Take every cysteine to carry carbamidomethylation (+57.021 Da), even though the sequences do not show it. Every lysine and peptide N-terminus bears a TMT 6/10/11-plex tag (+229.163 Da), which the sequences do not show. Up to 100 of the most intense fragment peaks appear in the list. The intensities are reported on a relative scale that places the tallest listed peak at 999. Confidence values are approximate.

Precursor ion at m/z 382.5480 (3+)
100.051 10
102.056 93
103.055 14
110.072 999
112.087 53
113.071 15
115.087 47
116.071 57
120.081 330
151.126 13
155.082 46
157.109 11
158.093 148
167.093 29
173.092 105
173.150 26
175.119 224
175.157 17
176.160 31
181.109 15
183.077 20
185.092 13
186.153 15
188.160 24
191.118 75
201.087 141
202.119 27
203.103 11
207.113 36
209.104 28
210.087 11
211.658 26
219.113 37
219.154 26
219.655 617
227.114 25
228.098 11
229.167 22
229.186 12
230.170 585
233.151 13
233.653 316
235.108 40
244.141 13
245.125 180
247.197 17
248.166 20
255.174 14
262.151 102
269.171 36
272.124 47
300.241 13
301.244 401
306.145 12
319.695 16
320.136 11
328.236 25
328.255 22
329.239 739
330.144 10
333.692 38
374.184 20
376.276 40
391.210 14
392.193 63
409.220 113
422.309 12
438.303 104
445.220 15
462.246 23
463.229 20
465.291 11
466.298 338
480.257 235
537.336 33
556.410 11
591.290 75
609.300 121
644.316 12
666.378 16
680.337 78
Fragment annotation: 175.119 [y1], 262.151 [y2], 409.220 [y3], 480.257 [y4], 609.300 [y5], 680.337 [y6], 329.239 [b1], 466.298 [b2], 233.653 [b2 2+], 537.336 [b3], 269.171 [b3 2+], 666.378 [b4], 333.692 [b4 2+], 157.109 [y1-H2O], 158.093 [y1-NH3], 244.141 [y2-H2O], 245.125 [y2-NH3], 391.210 [y3-H2O], 392.193 [y3-NH3], 462.246 [y4-H2O], 463.229 [y4-NH3], 591.290 [y5-H2O], 301.244 [a1], 438.303 [a2], 173.092 [internal AE-CO], 181.109 [internal HA-CO], 183.077 [internal AE-H2O], 191.118 [internal AF-CO], 201.087 [internal AE], 207.113 [internal FS-CO], 209.104 [internal HA], 219.113 [internal AF], 235.108 [internal FS], 272.124 [internal AEA], 306.145 [internal AFS], 102.056 [imm E], 110.072 [imm H], 112.087 [imm R-NH3], 120.081 [imm F], 230.170 [intact tag]
Proposed peptide: VHAEAFSR
Chance of being right: 99%
Precursor mass error: +2.6 ppm | Share of listed intensity explained: 81% | Backbone bonds with an ion: 7 of 7 | Organism: Mus musculus

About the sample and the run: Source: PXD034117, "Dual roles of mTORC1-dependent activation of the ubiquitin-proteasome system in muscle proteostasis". Taxon: Mus musculus. Sample details: material: skeletal muscle. Protease used: trypsin. Recorded on Q Exactive HF.